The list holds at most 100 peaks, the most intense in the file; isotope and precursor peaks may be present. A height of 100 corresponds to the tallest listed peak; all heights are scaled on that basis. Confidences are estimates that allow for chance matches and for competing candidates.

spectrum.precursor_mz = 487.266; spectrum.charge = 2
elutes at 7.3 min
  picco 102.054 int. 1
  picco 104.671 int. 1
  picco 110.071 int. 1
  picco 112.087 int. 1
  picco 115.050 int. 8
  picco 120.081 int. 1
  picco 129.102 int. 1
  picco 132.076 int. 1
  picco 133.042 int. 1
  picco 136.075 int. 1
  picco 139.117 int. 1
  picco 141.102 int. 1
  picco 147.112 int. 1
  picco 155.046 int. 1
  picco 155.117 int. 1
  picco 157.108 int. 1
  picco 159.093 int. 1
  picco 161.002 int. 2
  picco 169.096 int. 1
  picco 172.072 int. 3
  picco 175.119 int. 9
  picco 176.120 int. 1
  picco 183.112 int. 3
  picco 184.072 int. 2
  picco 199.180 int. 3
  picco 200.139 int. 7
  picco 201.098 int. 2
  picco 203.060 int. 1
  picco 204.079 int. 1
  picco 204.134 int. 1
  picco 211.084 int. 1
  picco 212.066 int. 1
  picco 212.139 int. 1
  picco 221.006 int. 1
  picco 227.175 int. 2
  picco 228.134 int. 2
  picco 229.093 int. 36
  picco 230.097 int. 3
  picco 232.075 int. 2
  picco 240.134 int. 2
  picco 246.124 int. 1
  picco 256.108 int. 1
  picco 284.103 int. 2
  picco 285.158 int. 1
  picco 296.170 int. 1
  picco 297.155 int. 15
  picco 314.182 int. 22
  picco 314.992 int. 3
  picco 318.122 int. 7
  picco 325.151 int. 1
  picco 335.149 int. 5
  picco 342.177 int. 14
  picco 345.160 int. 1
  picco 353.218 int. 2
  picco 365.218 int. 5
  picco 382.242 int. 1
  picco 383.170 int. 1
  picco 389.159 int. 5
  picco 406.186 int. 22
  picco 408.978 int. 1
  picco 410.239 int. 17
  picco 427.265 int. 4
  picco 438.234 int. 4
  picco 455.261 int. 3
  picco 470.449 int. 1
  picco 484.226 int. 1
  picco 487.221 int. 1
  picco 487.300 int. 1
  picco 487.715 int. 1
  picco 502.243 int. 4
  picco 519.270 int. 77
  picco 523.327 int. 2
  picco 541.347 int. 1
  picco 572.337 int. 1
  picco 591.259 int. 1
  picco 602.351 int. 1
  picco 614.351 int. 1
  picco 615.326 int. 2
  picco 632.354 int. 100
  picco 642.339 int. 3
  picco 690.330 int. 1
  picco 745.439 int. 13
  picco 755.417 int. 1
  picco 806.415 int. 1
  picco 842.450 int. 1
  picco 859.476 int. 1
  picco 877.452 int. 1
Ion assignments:
175.119,y1
335.149,y2
406.186,y3
519.270,y4
632.354,y5
745.439,y6
859.476,y7
115.050,b2
229.093,b3
342.177,b4
455.261,b5
157.108,y1-H2O
318.122,y2-NH3
389.159,y3-NH3
502.243,y4-NH3
615.326,y5-NH3
842.450,y7-NH3
211.084,b3-H2O
212.066,b3-NH3
325.151,b4-NH3
438.234,b5-NH3
201.098,a3
314.182,a4
427.265,a5
172.072,internal GN
199.180,internal II-CO
200.139,internal NI-CO
204.079,internal AC[+57.0215]-CO
227.175,internal II
228.134,internal NI
232.075,internal AC[+57.0215]
345.160,internal LAC[+57.0215]
112.087,imm(R-NH3)
133.042,imm(C(cam))
176.120,y1 iso1
230.097,b3 iso1
Putative peptide: GGNIILAC[+57.0215]R
Match confidence: 99%
PTMs: carbamidomethylation on C8; Molecular formula: C40H72N14O12S; Intensity explained: 81%; Cleavages seen: 7 of 8; Neutral mass: 972.517 Da

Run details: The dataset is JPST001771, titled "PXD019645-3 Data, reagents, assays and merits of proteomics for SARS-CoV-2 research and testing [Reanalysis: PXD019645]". Sample details: material: cells. For digestion, trypsin was used. The spectra were recorded on Orbitrap Fusion Lumos.